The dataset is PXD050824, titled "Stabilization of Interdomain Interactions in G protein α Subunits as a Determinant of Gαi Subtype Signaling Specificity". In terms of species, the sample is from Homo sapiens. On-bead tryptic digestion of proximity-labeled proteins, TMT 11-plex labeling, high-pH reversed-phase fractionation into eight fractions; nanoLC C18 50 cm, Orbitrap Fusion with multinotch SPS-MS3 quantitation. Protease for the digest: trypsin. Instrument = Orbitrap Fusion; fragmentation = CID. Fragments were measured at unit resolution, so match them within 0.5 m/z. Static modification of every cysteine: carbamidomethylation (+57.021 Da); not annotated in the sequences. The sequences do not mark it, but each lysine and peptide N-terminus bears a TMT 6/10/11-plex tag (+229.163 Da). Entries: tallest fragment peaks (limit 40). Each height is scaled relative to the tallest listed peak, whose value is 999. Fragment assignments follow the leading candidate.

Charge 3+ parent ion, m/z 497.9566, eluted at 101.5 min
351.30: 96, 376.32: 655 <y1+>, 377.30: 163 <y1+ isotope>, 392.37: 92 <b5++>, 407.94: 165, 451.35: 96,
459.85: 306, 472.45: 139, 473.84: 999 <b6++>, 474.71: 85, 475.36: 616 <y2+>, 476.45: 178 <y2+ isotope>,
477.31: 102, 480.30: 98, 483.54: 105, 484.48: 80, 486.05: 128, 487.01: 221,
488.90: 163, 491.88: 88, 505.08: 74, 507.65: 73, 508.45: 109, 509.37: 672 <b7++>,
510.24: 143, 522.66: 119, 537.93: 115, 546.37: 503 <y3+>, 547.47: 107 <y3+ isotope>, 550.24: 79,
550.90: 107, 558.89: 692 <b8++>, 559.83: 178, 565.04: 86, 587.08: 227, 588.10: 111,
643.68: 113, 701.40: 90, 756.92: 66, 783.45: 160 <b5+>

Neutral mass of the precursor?
It comes to 1490.848 Da, via (m/z − 1.00728) × 3.

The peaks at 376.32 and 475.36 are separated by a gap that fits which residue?
The gap comes to 99.04. The residue that fits is valine (V), residue mass 99.07.

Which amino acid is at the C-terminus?
Lysine, symbol K.

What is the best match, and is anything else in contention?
{"DPLNNYAVK": "99%"}